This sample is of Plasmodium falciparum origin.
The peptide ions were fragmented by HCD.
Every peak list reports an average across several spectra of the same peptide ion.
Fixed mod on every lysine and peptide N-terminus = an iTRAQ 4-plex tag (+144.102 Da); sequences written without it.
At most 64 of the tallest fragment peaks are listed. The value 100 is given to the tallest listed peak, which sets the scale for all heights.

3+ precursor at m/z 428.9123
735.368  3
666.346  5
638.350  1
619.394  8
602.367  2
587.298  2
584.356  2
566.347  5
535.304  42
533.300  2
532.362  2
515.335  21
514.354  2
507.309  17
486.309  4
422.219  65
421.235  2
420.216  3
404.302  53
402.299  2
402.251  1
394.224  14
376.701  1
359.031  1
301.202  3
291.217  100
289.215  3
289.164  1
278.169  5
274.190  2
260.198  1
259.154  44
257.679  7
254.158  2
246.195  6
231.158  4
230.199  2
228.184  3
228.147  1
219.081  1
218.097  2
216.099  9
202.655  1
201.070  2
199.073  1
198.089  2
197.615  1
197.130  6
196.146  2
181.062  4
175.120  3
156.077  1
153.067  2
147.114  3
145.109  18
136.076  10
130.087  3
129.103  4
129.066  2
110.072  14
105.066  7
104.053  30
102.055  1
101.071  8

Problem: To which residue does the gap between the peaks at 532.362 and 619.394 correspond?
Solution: The spacing comes out at 87.032. That corresponds to serine (S), residue mass 87.032.

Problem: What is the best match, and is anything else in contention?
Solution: NYLMSQLK
Posterior probability: 0.99
Other possibilities: none close

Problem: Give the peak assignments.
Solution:
Q immonium 101.071
M immonium 104.053
Y immonium 136.076
whole tag 145.109
int SQ-H2O 198.089
int MS-H2O 201.070
y2^2 202.655
int SQ 216.099
int MS 219.081
a1 231.158
b1 259.154
y1-NH3 274.190
y1 291.217
a2 394.224
y2 404.302
b2 422.219
a3 507.309
y3-H2O 514.354
y3-NH3 515.335
y3 532.362
b3 535.304
y4-NH3 602.367
y4 619.394
a4 638.350
b4 666.346
b5-H2O 735.368

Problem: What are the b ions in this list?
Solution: b1, b2, b3 and b4.

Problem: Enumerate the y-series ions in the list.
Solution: y1, y2, y3 and y4.

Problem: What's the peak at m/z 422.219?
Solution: Ion: b2. m/z: 422.219. Corresponds to the first 2 residues (NY), charge 1+.